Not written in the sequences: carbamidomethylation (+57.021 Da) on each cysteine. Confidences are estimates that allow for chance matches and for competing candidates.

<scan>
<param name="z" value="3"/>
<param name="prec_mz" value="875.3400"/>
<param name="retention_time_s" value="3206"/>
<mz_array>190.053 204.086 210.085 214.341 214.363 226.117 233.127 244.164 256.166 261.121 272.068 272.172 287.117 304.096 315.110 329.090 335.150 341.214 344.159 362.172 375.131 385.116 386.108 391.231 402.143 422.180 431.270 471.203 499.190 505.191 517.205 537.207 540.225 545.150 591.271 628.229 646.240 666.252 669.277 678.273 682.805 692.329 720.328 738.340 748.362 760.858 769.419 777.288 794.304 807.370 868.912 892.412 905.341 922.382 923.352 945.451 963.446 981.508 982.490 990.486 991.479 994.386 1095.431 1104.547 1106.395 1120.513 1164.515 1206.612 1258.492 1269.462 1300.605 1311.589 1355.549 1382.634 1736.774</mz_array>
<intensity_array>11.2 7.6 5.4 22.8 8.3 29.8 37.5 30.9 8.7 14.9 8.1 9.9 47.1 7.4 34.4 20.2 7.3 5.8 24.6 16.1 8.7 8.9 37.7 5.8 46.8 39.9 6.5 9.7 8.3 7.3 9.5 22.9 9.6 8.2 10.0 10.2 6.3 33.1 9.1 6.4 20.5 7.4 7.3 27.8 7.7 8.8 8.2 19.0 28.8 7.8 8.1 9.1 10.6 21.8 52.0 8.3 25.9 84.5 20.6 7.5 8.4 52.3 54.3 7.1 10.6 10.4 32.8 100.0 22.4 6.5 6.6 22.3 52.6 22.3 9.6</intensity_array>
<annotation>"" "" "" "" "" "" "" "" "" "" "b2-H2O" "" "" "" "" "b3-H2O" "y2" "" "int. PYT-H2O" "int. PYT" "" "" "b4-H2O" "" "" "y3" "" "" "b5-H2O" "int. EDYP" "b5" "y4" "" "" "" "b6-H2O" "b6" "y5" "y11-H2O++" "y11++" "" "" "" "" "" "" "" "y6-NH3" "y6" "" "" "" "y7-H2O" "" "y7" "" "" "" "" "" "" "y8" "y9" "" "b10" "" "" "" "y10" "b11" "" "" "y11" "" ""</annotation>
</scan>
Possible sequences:
1. ECGGLESEEDYPYTAEQEDSCR	99%
Modified residues: only the fixed ones
Monoisotopic mass: 2622.9963 Da
Precursor mass error: +0.7 ppm
Matched intensity: 39%
Bonds covered: 13 of 21
Protein match: Cathepsin L (DPMN_046119, A0A9D4D7B4)
Stretches of unproven order: E1-L5, S7-D10, C21-R22

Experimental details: The sample material stems from Dreissena polymorpha. The study looks for immune proteins of the zebra mussel Dreissena polymorpha by exposing pooled hemolymph ex vivo for 4 h to the protozoan Cryptosporidium parvum or to RNA poly I:C (a virus mimic), against unexposed controls. Hemocytes and plasma were analysed separately by label-free shotgun proteomics, with five replicates per condition and compartment. Enzyme used for proteolysis: trypsin. Spectra from Q Exactive HF.